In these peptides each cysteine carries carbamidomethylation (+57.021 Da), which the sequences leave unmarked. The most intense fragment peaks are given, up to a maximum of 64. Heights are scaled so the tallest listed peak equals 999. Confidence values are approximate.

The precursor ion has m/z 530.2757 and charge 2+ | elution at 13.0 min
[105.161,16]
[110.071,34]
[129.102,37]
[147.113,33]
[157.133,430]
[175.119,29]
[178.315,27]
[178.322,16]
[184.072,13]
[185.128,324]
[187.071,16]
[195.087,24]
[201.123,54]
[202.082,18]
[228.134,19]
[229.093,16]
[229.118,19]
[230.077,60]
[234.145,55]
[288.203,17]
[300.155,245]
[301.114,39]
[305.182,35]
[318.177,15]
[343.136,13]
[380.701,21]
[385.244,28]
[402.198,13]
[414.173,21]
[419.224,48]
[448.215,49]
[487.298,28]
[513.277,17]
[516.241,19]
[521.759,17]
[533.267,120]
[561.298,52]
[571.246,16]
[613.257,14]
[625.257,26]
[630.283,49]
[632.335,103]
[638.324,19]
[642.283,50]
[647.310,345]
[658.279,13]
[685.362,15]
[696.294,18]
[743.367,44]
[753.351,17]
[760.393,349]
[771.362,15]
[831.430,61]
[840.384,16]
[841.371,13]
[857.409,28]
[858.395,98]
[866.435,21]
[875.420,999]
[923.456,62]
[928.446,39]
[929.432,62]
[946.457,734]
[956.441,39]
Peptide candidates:
- IADLNNNASK: likely, 75%
- IADINNNASK: unlikely, 25%
Mass alone cannot separate the I and L versions.
Assigned peaks for the first candidate:
y1: 147.11
y2: 234.15
y3: 305.18
y4: 419.22
y5: 533.27
y6: 647.31
y7: 760.39
y7++: 380.70
y8: 875.42
y9: 946.46
b2: 185.13
b3: 300.16
y1-H2O: 129.10
y4-NH3: 402.20
y5-NH3: 516.24
y6-NH3: 630.28
y7-NH3: 743.37
y8-H2O: 857.41
y8-NH3: 858.40
y9-H2O: 928.45
y9-NH3: 929.43
a2: 157.13
prec-NH3++: 521.76
internal AD: 187.07
internal DL-CO: 201.12
internal LN: 228.13
internal NN: 229.09
internal DL: 229.12
internal NNN: 343.14
internal NNNA: 414.17

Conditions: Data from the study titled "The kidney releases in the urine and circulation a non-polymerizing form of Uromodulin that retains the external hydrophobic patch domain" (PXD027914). Conditions of this sample: organism: Homo sapiens; method: Orbitrap Fusion Lumos, trypsin digest, EThcD. Digestion protease: trypsin. Note that fragmentation was by HCD.